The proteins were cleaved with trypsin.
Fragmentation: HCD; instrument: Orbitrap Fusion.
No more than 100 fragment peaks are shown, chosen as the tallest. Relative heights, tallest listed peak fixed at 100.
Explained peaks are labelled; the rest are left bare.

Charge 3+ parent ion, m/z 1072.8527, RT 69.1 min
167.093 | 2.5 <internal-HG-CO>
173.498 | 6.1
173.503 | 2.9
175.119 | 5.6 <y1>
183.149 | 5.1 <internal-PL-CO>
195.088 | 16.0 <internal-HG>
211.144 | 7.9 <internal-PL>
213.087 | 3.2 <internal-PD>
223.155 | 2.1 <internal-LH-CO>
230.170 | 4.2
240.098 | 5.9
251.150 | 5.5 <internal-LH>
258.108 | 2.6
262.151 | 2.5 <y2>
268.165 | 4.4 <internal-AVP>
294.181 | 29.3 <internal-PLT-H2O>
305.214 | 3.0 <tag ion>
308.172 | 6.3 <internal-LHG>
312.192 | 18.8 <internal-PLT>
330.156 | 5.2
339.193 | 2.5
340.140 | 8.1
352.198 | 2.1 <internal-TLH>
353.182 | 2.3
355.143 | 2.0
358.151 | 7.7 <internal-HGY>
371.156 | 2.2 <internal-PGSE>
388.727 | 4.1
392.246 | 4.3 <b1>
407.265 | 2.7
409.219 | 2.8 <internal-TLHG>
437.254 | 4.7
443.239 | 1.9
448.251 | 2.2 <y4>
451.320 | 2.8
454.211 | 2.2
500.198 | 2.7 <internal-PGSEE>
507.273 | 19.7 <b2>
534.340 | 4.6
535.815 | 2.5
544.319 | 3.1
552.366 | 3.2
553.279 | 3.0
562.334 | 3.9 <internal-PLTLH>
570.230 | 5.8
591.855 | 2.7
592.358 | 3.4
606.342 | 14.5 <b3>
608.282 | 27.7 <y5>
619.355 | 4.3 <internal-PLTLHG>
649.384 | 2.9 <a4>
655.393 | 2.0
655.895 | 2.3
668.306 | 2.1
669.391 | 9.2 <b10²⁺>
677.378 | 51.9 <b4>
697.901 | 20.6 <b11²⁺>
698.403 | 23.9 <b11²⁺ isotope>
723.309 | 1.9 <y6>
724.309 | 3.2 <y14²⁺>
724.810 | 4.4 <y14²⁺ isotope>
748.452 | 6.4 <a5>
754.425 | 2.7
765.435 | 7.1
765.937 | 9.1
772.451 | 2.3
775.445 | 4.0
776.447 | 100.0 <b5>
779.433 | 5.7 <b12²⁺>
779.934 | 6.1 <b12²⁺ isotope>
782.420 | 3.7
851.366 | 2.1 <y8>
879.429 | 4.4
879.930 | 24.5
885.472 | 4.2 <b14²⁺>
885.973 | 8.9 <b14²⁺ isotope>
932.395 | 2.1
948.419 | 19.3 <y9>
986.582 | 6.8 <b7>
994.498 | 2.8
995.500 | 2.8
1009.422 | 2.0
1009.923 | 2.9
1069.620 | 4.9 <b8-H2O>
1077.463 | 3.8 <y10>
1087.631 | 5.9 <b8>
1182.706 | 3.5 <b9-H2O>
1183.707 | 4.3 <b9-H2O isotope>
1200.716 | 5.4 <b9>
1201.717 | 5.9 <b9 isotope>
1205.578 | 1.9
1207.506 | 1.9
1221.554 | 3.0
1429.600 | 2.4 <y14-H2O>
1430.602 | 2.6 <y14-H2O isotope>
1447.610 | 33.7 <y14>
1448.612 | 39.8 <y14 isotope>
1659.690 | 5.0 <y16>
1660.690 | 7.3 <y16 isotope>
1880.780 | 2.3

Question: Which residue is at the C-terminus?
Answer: R (arginine).

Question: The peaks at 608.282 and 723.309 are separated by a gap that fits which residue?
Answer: The peaks are 115.027 apart, matching aspartate (D) with residue mass 115.027.

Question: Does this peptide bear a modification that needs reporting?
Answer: Yes, the peptide bears a TMTpro tag on the N-terminus and carbamidomethylation on C24.

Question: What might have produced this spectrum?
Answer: [TMTpro]-SDVAVPLTLHGYPDPGSEEPGADC[Carbamidomethyl]SVSR
Chance of being right: 99%
Close rivals: none in contention

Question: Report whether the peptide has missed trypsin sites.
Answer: It has none.

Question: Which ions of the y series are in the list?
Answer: y1, y2, y4, y5, y6, y8, y9, y10, y14 and y16.

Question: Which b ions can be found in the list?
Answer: b1, b2, b3, b4, b5, b7, b8, b9, b10, b11, b12 and b14.

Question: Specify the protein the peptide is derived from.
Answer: MAP6 domain containing 1 (Map6d1, A0ABK0L8G5), residues 22 to 49.